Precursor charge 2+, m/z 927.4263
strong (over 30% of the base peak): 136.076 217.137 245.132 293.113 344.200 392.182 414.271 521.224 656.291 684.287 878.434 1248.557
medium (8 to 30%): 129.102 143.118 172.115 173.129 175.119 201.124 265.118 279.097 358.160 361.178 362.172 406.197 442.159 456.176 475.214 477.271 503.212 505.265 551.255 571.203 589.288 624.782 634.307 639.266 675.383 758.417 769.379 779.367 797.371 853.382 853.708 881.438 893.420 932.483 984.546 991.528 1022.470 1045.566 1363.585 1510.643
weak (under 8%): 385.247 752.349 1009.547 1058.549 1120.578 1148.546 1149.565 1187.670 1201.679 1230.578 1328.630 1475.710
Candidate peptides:
* MLVFDPEECDGGFPGLK - 0.99
Molecular formula: C83H124N18O26S2
Monoisotopic mass: 1852.8376 Da
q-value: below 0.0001
Protein match: Kinesin-like protein KIF18B (Kif18b, Q6PFD6)
Taxon: Mus musculus
Residues the ladder does not order: M1-L2, P6-E7, C9-D10, G11-F13, P14-K17
Fragment ions: 414.271 y(4)+ | 675.383 y(7)+ | 893.420 y(9)+ | 1022.470 y(10)+ | 1248.557 y(12)+ | 624.782 y(12)++ | 1363.585 y(13)+ | 1510.643 y(14)+ | 245.132 b(2)+ | 344.200 b(3)+ | 129.102 y(1)-H2O+ | 217.137 a(2)+ | 362.172 int VFD

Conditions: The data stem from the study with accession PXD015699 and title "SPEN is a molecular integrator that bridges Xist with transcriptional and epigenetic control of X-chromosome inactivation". This one is from Mus musculus. Conditions of this sample: material: nuclear extract; extract: GFP-trap immunoprecipitate. The digestion used trypsin. Setup: Q Exactive HF-X, HCD.